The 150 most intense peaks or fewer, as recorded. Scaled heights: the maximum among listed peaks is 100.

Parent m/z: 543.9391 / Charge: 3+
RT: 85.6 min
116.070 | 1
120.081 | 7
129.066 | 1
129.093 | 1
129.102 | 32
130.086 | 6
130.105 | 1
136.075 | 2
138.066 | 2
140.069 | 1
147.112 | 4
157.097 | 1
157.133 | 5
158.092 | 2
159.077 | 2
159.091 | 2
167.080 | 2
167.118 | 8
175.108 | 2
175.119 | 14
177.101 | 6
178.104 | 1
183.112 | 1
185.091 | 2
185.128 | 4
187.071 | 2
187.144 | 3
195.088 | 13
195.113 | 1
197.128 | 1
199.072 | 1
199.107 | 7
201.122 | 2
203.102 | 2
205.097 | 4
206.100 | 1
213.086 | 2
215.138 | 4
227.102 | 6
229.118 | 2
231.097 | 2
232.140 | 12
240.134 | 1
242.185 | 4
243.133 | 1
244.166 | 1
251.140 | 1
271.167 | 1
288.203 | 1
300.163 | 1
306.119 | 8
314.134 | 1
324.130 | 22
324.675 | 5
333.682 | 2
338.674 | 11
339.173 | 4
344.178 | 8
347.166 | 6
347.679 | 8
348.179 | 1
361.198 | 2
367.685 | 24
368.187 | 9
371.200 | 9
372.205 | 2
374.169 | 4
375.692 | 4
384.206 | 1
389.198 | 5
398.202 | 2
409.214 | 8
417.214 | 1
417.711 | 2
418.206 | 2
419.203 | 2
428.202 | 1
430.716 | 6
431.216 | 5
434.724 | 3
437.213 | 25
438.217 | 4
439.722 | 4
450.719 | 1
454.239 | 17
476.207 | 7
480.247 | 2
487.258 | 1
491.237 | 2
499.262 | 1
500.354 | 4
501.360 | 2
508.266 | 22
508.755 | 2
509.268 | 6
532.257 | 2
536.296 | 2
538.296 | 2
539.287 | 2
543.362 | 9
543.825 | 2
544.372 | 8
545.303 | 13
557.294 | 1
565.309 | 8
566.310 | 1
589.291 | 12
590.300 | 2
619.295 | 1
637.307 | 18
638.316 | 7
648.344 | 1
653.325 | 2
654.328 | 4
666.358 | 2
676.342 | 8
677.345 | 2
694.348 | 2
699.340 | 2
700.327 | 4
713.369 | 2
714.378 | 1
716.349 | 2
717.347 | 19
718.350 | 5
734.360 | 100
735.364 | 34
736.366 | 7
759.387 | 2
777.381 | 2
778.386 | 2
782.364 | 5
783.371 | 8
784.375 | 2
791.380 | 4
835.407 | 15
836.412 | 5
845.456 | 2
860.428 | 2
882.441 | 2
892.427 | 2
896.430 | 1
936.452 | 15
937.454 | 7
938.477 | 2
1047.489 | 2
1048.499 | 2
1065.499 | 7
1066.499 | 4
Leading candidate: HGELKETTPEFWR
Estimated confidence: 99%
Also possible: none
Modified residues: none; Intensity explained: 59%; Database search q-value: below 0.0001; From protein: Sideroflexin FSF1 (FSF1, Q12029); Position in protein: 56-68; Taxon: Saccharomyces cerevisiae
Ions assigned: 175.119 -> y1, 361.198 -> y2, 508.266 -> y3, 637.307 -> y4, 734.360 -> y5, 367.685 -> y5++, 835.407 -> y6, 418.206 -> y6++, 936.452 -> y7, 1065.499 -> y8, 195.088 -> b2, 324.130 -> b3, 437.213 -> b4, 565.309 -> b5, 694.348 -> b6, 347.679 -> b6++, 398.202 -> b7++, 158.092 -> y1-NH3, 491.237 -> y3-NH3, 619.295 -> y4-H2O, 716.349 -> y5-H2O, 1047.489 -> y8-H2O, 306.119 -> b3-H2O, 419.203 -> b4-H2O, 676.342 -> b6-H2O, 338.674 -> b6-H2O++, 777.381 -> b7-H2O, 389.198 -> b7-H2O++, 439.722 -> b8-H2O++, 666.358 -> a6, 159.077 -> internal-GE-CO, 175.108 -> internal-TT-CO, 185.091 -> internal-TT-H2O, 187.071 -> internal-GE, 199.107 -> internal-TP, 203.102 -> internal-TT, 213.086 -> internal-ET-H2O, 215.138 -> internal-EL-CO, 227.102 -> internal-PE, 231.097 -> internal-ET, 242.185 -> internal-LK, 243.133 -> internal-EL, 374.169 -> internal-PEF, 120.081 -> imm F, 159.091 -> imm W, 339.173 -> b6-H2O++ M+1, 348.179 -> b6++ M+1, 368.187 -> y5++ M+1, 438.217 -> b4 M+1, 509.268 -> y3 M+1, 566.310 -> b5 M+1, 638.316 -> y4 M+1, 677.345 -> b6-H2O M+1, 735.364 -> y5 M+1, 736.366 -> y5 M+2, 778.386 -> b7-H2O M+1, 836.412 -> y6 M+1, 937.454 -> y7 M+1, 1048.499 -> y8-H2O M+1, 1066.499 -> y8 M+1

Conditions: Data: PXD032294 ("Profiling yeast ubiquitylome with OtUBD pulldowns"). The sample was sourced from Saccharomyces cerevisiae. The sample: material: whole cell lysate, affinity pulldown eluate; medium: YPD; time: mid-exponential phase. The peptides result from digestion with trypsin. The instrument used was Q Exactive.